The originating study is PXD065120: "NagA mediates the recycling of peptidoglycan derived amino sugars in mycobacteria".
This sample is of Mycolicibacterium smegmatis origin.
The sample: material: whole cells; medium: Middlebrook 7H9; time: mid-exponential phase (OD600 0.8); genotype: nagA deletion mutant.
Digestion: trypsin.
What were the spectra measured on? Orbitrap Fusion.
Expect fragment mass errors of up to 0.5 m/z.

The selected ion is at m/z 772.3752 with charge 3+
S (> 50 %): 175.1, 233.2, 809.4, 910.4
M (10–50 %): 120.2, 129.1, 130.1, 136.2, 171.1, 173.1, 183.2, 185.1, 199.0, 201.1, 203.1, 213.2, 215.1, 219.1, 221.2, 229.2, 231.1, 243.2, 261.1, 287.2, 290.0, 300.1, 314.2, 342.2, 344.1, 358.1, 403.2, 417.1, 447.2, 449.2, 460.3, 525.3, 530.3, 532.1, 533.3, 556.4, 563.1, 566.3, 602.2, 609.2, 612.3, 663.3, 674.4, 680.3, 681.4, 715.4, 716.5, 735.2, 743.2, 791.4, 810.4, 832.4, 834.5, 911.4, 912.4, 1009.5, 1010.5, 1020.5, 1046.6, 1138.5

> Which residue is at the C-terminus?
It is arginine (R).

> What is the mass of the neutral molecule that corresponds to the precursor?
It comes to 2314.104 Da, via (m/z − 1.00728) × 3.

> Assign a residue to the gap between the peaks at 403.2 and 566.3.
The peaks are 163.1 apart, matching tyrosine (Y) with residue mass 163.1.

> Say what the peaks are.
120.2 is immonium F, 136.2 is immonium Y, 175.1 is y1, 233.2 is a2, 243.2 is b2-H2O, 261.1 is b2, 403.2 is y3, 556.4 is b5-H2O, 566.3 is y4, 663.3 is y5-NH3, 680.3 is y5, 791.4 is y6-H2O, 809.4 is y6, 810.4 is y6 M+1, 834.5 is b7, 910.4 is y7, 911.4 is y7 M+1, 1009.5 is y8, 1138.5 is y9

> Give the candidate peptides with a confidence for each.
FLLAEMETELEVTENYIDR - 99%

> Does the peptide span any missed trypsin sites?
None were missed.

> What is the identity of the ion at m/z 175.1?
You are looking at y1 at m/z 175.1, which corresponds to the last residue (R), charge 1+.

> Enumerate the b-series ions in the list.
b2 and b7.

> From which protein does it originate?
Acyl-[acyl-carrier-protein] dehydrogenase MbtN (MSMEI_5062, I7GDP0), residues 284 to 302.